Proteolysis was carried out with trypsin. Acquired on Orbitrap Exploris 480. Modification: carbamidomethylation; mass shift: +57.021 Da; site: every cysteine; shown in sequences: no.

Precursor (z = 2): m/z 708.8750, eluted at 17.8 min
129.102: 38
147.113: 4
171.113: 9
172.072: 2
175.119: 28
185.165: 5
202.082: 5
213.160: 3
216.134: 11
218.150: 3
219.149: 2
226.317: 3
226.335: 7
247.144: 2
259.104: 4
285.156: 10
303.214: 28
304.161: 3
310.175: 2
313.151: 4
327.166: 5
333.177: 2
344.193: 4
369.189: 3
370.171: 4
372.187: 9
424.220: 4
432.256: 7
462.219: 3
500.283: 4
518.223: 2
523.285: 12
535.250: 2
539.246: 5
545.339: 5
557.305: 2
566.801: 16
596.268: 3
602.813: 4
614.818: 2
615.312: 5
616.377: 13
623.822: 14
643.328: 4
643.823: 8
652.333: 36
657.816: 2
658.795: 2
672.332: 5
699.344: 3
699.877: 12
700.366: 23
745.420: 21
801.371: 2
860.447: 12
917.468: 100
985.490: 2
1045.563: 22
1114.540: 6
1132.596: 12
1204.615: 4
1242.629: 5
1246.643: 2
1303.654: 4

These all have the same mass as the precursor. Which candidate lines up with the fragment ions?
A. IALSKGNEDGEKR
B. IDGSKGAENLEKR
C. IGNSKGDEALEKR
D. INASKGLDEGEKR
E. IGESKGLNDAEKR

(C)

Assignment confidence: 99%
Matched peaks: 171.113 = b2; 172.072 = internal GN; 175.119 = y1; 202.082 = internal NS; 216.134 = internal SK; 259.104 = internal GNS; 285.156 = b3; 303.214 = y2; 344.193 = a4; 372.187 = b4; 432.256 = y3; 500.283 = b5; 523.285 = y9(2+); 545.339 = y4; 557.305 = b6; 566.801 = y10(2+); 614.818 = y11-H2O(2+); 615.312 = y11-NH3(2+); 616.377 = y5; 623.822 = y11(2+); 643.328 = y12-H2O(2+); 643.823 = y12-NH3(2+); 652.333 = y12(2+); 672.332 = b7; 699.877 = p-H2O(2+); 700.366 = p-NH3(2+); 745.420 = y6; 801.371 = b8; 860.447 = y7; 917.468 = y8; 985.490 = b10; 1045.563 = y9; 1114.540 = b11; 1132.596 = y10; 1242.629 = b12; 1246.643 = y11; 1303.654 = y12